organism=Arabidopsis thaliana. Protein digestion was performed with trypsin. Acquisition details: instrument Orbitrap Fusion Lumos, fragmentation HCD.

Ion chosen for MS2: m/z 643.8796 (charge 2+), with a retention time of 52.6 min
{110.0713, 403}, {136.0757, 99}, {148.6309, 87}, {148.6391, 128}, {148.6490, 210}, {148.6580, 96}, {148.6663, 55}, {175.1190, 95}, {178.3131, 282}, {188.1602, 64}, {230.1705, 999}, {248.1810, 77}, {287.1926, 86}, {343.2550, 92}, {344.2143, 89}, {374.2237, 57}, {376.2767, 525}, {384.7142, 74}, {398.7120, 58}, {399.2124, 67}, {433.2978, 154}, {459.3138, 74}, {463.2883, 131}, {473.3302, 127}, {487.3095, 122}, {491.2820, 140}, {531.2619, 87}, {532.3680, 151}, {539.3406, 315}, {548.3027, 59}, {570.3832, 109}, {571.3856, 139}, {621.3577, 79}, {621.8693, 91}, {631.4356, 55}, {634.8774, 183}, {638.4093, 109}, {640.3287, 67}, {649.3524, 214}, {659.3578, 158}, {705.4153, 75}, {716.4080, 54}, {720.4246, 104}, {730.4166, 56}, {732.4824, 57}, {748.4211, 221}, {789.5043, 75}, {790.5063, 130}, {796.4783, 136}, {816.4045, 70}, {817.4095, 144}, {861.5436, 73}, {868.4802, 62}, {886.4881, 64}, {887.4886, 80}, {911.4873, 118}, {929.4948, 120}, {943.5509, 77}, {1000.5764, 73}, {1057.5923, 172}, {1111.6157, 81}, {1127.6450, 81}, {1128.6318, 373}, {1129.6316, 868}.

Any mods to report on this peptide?
Yes, namely a TMT 6/10/11-plex tag on the N-terminus and a TMT 6/10/11-plex tag on K8.

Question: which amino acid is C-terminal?
Lysine, K.

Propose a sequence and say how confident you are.
(tmt)-GGFGTVYK(tmt)
Probability: 99%

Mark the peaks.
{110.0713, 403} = n/a, {136.0757, 99} = immonium Y, {148.6309, 87} = n/a, {148.6391, 128} = n/a, {148.6490, 210} = n/a, {148.6580, 96} = n/a, {148.6663, 55} = n/a, {175.1190, 95} = n/a, {178.3131, 282} = n/a, {188.1602, 64} = n/a, {230.1705, 999} = whole tag, {248.1810, 77} = n/a, {287.1926, 86} = b1, {343.2550, 92} = n/a, {344.2143, 89} = b2, {374.2237, 57} = n/a, {376.2767, 525} = y1, {384.7142, 74} = n/a, {398.7120, 58} = n/a, {399.2124, 67} = n/a, {433.2978, 154} = n/a, {459.3138, 74} = n/a, {463.2883, 131} = a3, {473.3302, 127} = n/a, {487.3095, 122} = n/a, {491.2820, 140} = b3, {531.2619, 87} = n/a, {532.3680, 151} = n/a, {539.3406, 315} = y2, {548.3027, 59} = b4, {570.3832, 109} = n/a, {571.3856, 139} = n/a, {621.3577, 79} = a5, {621.8693, 91} = n/a, {631.4356, 55} = n/a, {634.8774, 183} = p-H2O^2, {638.4093, 109} = y3, {640.3287, 67} = n/a, {649.3524, 214} = b5, {659.3578, 158} = n/a, {705.4153, 75} = n/a, {716.4080, 54} = n/a, {720.4246, 104} = a6, {730.4166, 56} = b6-H2O, {732.4824, 57} = n/a, {748.4211, 221} = b6, {789.5043, 75} = n/a, {790.5063, 130} = n/a, {796.4783, 136} = y5, {816.4045, 70} = n/a, {817.4095, 144} = n/a, {861.5436, 73} = n/a, {868.4802, 62} = n/a, {886.4881, 64} = n/a, {887.4886, 80} = n/a, {911.4873, 118} = b7, {929.4948, 120} = n/a, {943.5509, 77} = y6, {1000.5764, 73} = y7, {1057.5923, 172} = n/a, {1111.6157, 81} = n/a, {1127.6450, 81} = n/a, {1128.6318, 373} = n/a, {1129.6316, 868} = n/a.

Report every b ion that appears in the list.
b1, b2, b3, b4, b5, b6 and b7.

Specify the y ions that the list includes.
y1, y2, y3, y5, y6 and y7.

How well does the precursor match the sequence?
Taking 643.8791 as the calculated m/z, the error equals +0.8 ppm.

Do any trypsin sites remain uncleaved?
Count: 0.